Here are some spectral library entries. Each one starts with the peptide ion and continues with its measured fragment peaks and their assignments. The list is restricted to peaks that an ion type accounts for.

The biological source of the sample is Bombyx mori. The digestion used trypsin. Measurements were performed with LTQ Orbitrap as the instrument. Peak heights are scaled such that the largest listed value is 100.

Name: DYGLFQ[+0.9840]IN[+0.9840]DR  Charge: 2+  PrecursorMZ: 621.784
251.101,24.2 <a2>
279.095,11.5 <b2>
290.145,6.6 <y2>
336.117,34.0 <b3>
405.171,18.7 <y3>
421.205,9.3 <a4>
449.200,36.2 <b4>
518.253,19.2 <y4>
596.268,24.8 <b5>
647.295,30.9 <y5>
725.307,13.9 <b6>
794.363,100.0 <y6>
838.393,17.9 <b7>
953.413,4.0 <b8>
964.468,32.1 <y8>
Certainty: secure